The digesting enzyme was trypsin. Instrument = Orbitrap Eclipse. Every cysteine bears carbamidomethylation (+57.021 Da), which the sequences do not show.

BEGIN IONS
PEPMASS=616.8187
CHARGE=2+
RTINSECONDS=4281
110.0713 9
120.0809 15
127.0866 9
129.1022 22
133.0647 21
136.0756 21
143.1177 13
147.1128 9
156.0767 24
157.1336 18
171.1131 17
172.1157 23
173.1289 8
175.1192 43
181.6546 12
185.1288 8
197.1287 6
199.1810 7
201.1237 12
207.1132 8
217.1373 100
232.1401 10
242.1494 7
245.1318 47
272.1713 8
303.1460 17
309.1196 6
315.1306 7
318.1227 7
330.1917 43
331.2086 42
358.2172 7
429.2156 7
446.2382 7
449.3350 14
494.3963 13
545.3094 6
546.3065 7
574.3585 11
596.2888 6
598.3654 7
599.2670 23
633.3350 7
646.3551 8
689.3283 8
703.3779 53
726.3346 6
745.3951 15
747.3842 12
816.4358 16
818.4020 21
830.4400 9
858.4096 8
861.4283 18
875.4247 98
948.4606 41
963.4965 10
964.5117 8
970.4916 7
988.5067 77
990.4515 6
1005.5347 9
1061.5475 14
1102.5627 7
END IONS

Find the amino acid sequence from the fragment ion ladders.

With a charge of 2+, the precursor at m/z 616.8187 amounts to 1231.623 Da as a neutral molecule.

y series, C-terminal residue first, counted from water plus a proton (19.018):
y1 175.1192: +156.1014 = R
y(n) 331.2086: +156.0894 = maybe R, or G + V; order not shown
y(n) 446.2382: +115.0296 = D
y(n) 545.3094: +99.0712 = V
y(n) 646.3551: +101.0457 = T
y(n) 703.3779: +57.0228 = G
y(n) 818.4020: +115.0241 = D
y(n) 875.4247: +57.0227 = G
y(n) 988.5067: +113.0820 = L/I
Last y -> MH+ (whole peptide): 244.12 = maybe F + P, or L/I + M; order not shown

Series: b; read from: N-terminus; start: a proton (1.007):
b2 245.1318: +244.1245 = maybe F + P, or L/I + M; order not shown
b3 358.2172: +113.0854 = L/I

The steps fix [244.1245]LGDGTVD[156.0894]R, where a mass stands for residues that they leave open. I and L are not distinguished.

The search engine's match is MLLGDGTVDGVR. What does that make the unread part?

ML weighs 244.125, for the gap of 244.1245.
GV weighs 156.090, for the gap of 156.0894.
The whole peptide comes to 1231.623 Da, against 1231.623 measured.

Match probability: 99%
Fragment matches: 175.1192: y1, 331.2086: y3, 446.2382: y4, 545.3094: y5, 646.3551: y6, 703.3779: y7, 818.4020: y8, 875.4247: y9, 988.5067: y10, 245.1318: b2, 358.2172: b3, 429.2156: y4-NH3, 858.4096: y9-NH3, 970.4916: y10-H2O, 217.1373: a2, 143.1177: int LG-CO, 171.1131: int LG, 173.1289: int TV-CO, 201.1237: int TV